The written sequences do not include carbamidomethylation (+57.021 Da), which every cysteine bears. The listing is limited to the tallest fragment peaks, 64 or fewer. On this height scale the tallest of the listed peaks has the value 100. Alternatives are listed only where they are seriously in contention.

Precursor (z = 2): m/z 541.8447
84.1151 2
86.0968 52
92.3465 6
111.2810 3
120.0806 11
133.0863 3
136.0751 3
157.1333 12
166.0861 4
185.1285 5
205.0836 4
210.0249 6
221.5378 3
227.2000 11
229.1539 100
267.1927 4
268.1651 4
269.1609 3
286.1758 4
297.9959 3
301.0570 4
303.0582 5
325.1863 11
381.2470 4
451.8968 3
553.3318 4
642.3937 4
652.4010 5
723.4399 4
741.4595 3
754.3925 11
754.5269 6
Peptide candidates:
  ALTLGALTLPL (0.65)
  none of these (0.35)
Measured neutral mass: 1081.675 Da
Fragment ions:
84.1151 2 unassigned
86.0968 52 imm. L/I
92.3465 6 unassigned
111.2810 3 unassigned
120.0806 11 unassigned
133.0863 3 unassigned
136.0751 3 unassigned
157.1333 12 a2+
166.0861 4 unassigned
185.1285 5 b2+
205.0836 4 unassigned
210.0249 6 unassigned
221.5378 3 unassigned
227.2000 11 unassigned
229.1539 100 y2+
267.1927 4 unassigned
268.1651 4 b3-H2O+
269.1609 3 unassigned
286.1758 4 b3+
297.9959 3 unassigned
301.0570 4 unassigned
303.0582 5 unassigned
325.1863 11 unassigned
381.2470 4 b4-H2O+
451.8968 3 unassigned
553.3318 4 unassigned
642.3937 4 unassigned
652.4010 5 unassigned
723.4399 4 b8-H2O+
741.4595 3 b8+
754.3925 11 unassigned
754.5269 6 unassigned

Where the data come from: Sample species: Homo sapiens. The sample: material: nasal mucosa tissue; clinical group: chronic rhinosinusitis. The peptides result from digestion with trypsin. Spectra were recorded on Q Exactive HF using HCD fragmentation.